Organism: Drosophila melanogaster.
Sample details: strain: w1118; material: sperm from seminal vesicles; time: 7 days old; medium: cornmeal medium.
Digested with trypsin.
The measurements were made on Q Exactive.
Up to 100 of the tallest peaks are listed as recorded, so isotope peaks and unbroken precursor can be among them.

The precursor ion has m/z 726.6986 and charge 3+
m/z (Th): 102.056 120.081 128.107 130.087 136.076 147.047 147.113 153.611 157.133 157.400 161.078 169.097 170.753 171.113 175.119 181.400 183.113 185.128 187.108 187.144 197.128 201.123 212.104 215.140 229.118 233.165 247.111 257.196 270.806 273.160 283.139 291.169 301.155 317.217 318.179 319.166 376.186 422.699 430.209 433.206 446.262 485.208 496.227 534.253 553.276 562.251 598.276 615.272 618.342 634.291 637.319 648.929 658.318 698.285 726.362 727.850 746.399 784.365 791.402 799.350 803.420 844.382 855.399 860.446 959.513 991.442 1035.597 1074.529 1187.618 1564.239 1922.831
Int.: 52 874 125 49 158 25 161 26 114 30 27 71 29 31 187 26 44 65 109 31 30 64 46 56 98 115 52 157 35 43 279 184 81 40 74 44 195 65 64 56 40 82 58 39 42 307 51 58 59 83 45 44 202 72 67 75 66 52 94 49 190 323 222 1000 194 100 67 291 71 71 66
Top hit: [Acetyl]-LYGGEPANFLDVGGGATAEAVK - 90%
Mods: acetylation on the N-terminus | Elemental formula: C97H148N24O33 | Calculated mass: 2177.0641 Da | Precursor mass error: +4.5 ppm | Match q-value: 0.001 | Species: Drosophila melanogaster | Neutral mass: 2177.074 Da | Residues whose order the peaks leave open: L1-Y2, P6-N8, G15-A16, T17-A18, A20-V21
Matched peaks: immonium E = 102.056; immonium F = 120.081; a1 = 128.107; y1-17 = 130.087; immonium Y = 136.076; y1 = 147.113; internal PA = 169.097; internal AV = 171.113; internal LD-28 = 201.123; internal LD = 229.118; internal PAN = 283.139; a2 = 291.169; b2-18 = 301.155; y3 = 317.217; b2 = 319.166; b3 = 376.186; internal PANF = 430.209; b4 = 433.206; y4 = 446.262; a5 = 534.253; b5 = 562.251; y6 = 618.342; internal PANFLD = 658.318; y8 = 746.399; y9 = 803.420; b8 = 844.382; y10 = 860.446; y11 = 959.513; b9 = 991.442; y12 = 1074.529; y13 = 1187.618